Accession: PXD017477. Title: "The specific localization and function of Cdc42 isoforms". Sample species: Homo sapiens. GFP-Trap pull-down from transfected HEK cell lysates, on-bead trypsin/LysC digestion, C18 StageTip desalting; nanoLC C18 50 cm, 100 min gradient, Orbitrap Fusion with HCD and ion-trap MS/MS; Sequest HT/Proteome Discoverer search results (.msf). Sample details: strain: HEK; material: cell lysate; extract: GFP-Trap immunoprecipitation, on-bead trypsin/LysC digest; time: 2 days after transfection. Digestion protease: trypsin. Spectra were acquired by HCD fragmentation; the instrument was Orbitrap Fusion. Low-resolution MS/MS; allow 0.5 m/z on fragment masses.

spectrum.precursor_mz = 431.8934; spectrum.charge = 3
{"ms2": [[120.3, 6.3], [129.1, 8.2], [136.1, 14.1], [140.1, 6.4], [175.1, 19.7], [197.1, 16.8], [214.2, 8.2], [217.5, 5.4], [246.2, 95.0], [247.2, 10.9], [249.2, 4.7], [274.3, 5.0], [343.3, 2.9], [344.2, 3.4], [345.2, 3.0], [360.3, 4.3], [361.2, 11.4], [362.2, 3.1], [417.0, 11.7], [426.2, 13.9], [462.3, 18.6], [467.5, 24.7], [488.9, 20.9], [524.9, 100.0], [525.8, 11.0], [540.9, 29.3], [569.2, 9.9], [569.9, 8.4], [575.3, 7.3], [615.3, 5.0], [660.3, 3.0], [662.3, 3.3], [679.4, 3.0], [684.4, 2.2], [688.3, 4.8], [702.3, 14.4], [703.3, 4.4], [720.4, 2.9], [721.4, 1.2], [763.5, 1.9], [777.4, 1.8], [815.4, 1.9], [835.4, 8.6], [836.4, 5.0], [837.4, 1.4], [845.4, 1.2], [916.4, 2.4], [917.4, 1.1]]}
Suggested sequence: MAATSLMSALAAR
ID confidence: 90%
Not ruled out: none
Precursor mass error: +0.2 ppm
Matched intensity: 51%
Cleavages seen: 5 of 12
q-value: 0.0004
From protein: Bifunctional methylenetetrahydrofolate dehydrogenase/cyclohydrolase, mitochondrial (MTHFD2, P13995)
Residues: 1-13
Taxon: Homo sapiens
Measured neutral mass: 1292.658 Da
Fragment matches:
| m/z | ion |
|---|---|
| 175.1 | y1 |
| 246.2 | y2 |
| 274.3 | b3 |
| 360.3 | y7²⁺ |
| 417.0 | y8²⁺ |
| 426.2 | prec-H2O³⁺ |
| 462.3 | b5 |
| 524.9 | b11²⁺ |
| 575.3 | b6 |
| 688.3 | b7-H2O |